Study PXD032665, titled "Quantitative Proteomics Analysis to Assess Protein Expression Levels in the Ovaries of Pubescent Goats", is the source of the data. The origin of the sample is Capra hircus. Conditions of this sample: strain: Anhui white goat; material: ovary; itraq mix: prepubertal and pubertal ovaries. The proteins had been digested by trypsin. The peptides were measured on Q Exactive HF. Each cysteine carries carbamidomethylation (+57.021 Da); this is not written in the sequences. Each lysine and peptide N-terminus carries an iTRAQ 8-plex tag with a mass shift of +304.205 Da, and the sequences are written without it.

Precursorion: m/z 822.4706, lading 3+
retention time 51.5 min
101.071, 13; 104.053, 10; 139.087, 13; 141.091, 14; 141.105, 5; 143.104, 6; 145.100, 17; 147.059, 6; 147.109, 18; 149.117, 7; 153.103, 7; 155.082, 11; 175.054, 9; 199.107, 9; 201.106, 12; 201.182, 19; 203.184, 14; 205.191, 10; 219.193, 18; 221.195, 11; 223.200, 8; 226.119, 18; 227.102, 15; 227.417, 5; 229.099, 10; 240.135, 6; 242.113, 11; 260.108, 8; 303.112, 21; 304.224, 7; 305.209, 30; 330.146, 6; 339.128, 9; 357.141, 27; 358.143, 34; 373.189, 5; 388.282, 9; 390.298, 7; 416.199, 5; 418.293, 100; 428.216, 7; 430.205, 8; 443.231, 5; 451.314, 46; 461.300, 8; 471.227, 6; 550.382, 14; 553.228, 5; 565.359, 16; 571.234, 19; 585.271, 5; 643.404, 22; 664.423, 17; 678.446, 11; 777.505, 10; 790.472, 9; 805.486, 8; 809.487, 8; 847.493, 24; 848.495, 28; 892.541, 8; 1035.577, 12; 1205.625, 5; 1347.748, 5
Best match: LPQFGISAPGSDVDINVK
Chance of being right: 0.90
Close rivals: none close
Modifications: only the fixed ones | Explained intensity: 44% | Bonds covered: 10 of 17 | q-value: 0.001
Annotation: 451.314 (y1); 550.382 (y2); 664.423 (y3); 777.505 (y4); 892.541 (y5); 1347.748 (y10); 418.293 (b1); 643.404 (b3); 790.472 (b4); 847.493 (b5); 390.298 (a1); 226.119 (internal-APG); 242.113 (internal-PGS); 357.141 (internal-PGSD); 430.205 (internal-PQFG); 571.234 (internal-PGSDVD); 101.071 (Q immonium); 305.209 (tag ion)